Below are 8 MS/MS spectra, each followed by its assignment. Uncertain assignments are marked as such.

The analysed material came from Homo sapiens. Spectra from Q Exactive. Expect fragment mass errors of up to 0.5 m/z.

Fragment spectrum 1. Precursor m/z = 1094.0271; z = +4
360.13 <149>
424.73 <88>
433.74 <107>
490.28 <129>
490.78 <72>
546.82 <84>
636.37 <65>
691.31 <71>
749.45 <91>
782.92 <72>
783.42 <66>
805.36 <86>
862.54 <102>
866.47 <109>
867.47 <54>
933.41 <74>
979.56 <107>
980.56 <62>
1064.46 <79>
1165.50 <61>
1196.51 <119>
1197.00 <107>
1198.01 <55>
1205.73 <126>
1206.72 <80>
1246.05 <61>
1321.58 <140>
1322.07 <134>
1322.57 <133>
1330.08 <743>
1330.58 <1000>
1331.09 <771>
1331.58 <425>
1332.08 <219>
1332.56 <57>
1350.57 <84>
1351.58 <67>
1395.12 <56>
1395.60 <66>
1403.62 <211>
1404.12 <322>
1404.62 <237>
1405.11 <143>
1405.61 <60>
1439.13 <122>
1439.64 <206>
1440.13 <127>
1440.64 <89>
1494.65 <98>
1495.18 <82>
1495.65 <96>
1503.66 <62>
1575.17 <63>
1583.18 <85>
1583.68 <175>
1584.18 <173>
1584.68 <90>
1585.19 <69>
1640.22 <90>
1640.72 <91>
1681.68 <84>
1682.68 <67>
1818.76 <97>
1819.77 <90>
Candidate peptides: no reliable match

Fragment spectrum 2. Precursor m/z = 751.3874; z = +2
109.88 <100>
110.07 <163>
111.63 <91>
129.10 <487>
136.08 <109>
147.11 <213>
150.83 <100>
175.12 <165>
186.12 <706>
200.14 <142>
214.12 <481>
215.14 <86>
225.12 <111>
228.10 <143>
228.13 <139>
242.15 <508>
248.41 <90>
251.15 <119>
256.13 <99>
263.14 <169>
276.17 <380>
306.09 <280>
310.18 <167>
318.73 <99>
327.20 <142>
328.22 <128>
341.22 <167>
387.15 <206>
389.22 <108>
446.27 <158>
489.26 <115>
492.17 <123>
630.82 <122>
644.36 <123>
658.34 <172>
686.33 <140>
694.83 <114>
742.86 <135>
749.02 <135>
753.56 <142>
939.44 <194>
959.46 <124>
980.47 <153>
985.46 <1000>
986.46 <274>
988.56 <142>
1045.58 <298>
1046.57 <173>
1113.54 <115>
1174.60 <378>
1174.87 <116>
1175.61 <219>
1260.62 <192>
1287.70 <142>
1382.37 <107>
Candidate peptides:
  IQFKPDDGISPER 0.90
Monoisotopic mass: 1500.7573 Da
Annotation: 175.12 (y1); 214.12 (a2); 225.12 (b2-NH3); 242.15 (b2); 387.15 (y7++); 389.22 (b3); 489.26 (a4); 630.82 (y11++); 658.34 (y6); 694.83 (y12++); 985.46 (y9); 986.46 (y9 13C); 1113.54 (y10); 1260.62 (y11)

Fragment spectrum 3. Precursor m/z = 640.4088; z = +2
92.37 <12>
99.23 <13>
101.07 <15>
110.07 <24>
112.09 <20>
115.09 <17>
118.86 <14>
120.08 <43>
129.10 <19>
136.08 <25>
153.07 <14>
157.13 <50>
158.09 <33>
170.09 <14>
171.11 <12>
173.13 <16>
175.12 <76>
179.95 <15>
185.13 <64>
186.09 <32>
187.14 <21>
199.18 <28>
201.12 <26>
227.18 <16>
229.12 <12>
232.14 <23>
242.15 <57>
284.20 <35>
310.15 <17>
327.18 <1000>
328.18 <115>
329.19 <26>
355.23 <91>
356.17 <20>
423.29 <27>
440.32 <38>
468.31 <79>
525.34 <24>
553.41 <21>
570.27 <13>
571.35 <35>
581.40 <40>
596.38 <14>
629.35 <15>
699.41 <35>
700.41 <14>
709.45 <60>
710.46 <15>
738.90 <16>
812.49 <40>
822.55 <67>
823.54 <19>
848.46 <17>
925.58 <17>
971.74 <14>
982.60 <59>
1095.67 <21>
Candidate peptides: not identified

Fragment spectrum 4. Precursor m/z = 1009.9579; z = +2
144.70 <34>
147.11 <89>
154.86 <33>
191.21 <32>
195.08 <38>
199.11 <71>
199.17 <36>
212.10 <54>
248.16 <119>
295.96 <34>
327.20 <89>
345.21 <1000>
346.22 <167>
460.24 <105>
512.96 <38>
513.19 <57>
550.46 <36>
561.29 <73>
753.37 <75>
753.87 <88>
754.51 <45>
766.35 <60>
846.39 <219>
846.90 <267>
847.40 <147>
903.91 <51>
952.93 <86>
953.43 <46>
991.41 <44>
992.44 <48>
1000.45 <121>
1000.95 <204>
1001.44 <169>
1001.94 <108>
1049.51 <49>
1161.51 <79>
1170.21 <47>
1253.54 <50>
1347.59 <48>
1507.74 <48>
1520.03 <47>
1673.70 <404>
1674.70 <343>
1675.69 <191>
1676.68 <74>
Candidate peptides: unidentified

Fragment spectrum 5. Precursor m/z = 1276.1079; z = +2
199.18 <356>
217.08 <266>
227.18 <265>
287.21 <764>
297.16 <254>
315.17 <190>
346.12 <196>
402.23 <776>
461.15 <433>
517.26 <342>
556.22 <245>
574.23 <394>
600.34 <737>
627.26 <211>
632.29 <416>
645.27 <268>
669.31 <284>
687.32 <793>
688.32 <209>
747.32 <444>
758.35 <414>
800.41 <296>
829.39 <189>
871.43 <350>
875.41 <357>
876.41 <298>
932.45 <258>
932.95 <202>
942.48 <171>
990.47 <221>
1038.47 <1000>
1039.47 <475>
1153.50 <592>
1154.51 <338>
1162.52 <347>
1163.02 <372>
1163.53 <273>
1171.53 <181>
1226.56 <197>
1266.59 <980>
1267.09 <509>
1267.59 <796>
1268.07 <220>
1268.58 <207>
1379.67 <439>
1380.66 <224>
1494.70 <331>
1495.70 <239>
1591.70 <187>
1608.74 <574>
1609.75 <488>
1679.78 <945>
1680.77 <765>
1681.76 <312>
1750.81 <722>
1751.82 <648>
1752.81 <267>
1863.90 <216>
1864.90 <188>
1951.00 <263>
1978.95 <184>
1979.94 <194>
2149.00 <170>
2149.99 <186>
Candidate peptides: unidentified

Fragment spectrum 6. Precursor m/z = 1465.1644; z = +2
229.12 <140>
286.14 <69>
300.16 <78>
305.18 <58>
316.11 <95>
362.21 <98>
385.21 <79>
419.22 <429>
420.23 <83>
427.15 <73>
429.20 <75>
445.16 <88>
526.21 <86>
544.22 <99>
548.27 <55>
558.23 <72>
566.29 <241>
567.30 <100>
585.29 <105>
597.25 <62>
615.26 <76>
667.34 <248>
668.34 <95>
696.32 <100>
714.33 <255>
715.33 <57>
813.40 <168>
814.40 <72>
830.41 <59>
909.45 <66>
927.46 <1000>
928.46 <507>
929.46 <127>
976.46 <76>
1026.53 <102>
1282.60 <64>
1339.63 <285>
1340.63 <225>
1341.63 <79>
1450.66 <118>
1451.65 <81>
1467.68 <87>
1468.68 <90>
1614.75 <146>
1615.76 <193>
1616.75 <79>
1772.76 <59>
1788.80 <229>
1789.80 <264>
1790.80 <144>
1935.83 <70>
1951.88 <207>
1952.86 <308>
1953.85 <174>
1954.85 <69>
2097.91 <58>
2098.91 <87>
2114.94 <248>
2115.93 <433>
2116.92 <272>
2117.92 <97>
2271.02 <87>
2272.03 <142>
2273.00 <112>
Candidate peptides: no confident match

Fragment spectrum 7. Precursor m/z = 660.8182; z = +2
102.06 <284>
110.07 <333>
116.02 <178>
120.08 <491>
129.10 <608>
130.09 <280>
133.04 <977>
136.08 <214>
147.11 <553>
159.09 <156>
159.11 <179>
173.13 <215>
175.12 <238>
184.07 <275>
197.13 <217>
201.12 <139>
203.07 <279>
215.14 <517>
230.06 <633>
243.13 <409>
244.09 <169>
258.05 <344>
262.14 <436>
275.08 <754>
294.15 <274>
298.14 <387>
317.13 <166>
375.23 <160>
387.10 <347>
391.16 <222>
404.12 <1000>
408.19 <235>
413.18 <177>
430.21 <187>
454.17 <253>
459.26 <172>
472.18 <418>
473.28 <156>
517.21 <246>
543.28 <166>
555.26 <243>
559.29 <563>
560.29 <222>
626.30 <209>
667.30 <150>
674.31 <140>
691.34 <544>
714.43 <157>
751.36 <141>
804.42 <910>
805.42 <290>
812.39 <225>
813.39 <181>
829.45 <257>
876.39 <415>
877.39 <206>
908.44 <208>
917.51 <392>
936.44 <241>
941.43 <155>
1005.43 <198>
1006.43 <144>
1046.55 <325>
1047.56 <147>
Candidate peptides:
  MALVDNC[Carbamidomethyl]LEQK 0.99
Monoisotopic mass: 1319.6214 Da
Annotation: 129.10 (y1-H2O); 147.11 (y1); 175.12 (a2); 203.07 (b2); 275.08 (y2); 298.14 (b3-H2O); 404.12 (y3); 517.21 (y4); 626.30 (b6-H2O); 804.42 (b7); 805.42 (b7 13C); 917.51 (b8); 1005.43 (y8); 1006.43 (y8 13C); 1046.55 (b9); 1047.56 (b9 13C)

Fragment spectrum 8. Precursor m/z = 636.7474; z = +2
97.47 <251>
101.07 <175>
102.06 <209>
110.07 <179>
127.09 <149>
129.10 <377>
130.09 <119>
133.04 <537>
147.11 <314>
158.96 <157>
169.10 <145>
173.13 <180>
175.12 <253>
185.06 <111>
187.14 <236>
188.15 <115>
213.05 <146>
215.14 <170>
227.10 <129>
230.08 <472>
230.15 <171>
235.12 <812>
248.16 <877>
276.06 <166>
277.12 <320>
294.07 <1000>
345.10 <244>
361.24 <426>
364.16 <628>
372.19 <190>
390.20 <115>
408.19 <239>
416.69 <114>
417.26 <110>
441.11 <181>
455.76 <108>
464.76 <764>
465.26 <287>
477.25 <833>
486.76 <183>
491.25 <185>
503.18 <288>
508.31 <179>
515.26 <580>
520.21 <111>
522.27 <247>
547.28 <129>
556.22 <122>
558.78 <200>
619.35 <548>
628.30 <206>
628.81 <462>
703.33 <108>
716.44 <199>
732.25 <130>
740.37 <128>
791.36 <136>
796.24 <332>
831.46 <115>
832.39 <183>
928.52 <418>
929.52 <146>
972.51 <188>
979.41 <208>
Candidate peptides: not identified